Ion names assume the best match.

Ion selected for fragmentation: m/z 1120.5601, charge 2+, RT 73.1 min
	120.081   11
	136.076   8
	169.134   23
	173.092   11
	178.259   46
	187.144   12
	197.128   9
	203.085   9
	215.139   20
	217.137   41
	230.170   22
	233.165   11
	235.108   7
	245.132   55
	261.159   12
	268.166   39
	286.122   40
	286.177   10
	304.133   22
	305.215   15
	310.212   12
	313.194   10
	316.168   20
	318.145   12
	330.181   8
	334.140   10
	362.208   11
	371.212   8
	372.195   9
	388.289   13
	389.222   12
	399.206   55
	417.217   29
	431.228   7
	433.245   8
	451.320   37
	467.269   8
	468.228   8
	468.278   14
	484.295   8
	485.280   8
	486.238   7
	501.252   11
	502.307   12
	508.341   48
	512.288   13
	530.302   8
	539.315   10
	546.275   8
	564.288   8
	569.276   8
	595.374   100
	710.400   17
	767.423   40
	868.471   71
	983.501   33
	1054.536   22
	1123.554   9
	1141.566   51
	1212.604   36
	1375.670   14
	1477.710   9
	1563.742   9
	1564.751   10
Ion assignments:
- 451.320: y(1)
- 508.341: y(2)
- 595.374: y(3)
- 710.400: y(4)
- 767.423: y(5)
- 868.471: y(6)
- 983.501: y(7)
- 1054.536: y(8)
- 1141.566: y(9)
- 1212.604: y(10)
- 1375.670: y(11)
- 1563.742: y(13)
- 245.132: b(2)
- 316.168: b(3)
- 417.217: b(4)
- 530.302: b(5)
- 1123.554: y(9)-H2O
- 399.206: b(4)-H2O
- 512.288: b(5)-H2O
- 217.137: a(2)
- 389.222: a(4)
- 502.307: a(5)
- 173.092: int(AT)
- 187.144: int(TL-CO)
- 197.128: int(TL-H2O)
- 203.085: int(MA)
- 215.139: int(TL)
- 233.165: int(LF-CO)
- 235.108: int(FS)
- 261.159: int(LF)
- 268.166: int(ATL-H2O)
- 286.122: int(MAT-H2O)
- 286.177: int(ATL)
- 304.133: int(MAT)
- 362.208: int(TLF)
- 433.245: int(ATLF)
- 120.081: Imm-F
- 136.076: Imm-Y
- 305.215: cleaved tag
- 1564.751: y(13)+i
Candidate: LMATLFSTYASADTGDSGK[TMTpro]
Estimated probability: 99%
Competing matches: none close
Modified residues: a TMTpro tag on K19
Formula: C91[13C]7H155N21[15N]2O34S
Monoisotopic mass: 2239.1003 Da
Error: +2.4 ppm
Intensity explained: 78%
Backbone bonds with an ion: 16 of 18
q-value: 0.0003
Protein match: Myosin-6 (Myh6, Q02566)
Position in protein: 617-635
Protein's organism: Mus musculus
Measured neutral mass: 2239.106 Da
Stretches of unproven order: L1-M2, S7-T8

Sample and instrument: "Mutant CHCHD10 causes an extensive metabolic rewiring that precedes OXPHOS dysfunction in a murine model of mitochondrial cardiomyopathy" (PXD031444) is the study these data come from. The sample analysed here came from Mus musculus. Conditions of this sample: material: heart. The digesting enzyme was trypsin. Recorded with HCD fragmentation (instrument: Orbitrap Fusion Lumos).